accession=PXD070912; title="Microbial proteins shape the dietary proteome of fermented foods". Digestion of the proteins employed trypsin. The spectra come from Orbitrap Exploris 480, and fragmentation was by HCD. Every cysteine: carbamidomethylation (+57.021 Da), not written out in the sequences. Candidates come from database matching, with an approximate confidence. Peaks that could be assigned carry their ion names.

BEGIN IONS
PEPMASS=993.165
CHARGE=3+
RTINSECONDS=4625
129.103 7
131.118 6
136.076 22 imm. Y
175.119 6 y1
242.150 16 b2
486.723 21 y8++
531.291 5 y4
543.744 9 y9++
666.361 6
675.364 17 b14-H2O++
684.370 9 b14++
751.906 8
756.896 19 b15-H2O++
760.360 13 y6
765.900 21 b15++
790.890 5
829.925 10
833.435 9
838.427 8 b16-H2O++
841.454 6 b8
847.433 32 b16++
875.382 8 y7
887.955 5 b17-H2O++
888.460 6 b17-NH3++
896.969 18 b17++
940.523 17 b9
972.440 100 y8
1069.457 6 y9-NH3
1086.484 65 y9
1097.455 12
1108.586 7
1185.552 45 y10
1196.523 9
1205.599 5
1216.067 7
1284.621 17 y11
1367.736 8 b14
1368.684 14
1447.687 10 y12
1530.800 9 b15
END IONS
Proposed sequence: LQSGDALRVPAGTTYYVVNPDNDENLR
ID confidence: high, 99%
PTMs: none; Monoisotopic mass: 2976.4577 Da; Intensity explained: 83%; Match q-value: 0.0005; Cleavage: one end was not made by the enzyme; Residues whose order the peaks leave open: L1-Q2, S3-R8, P10-T14, N22-D23, E24-L26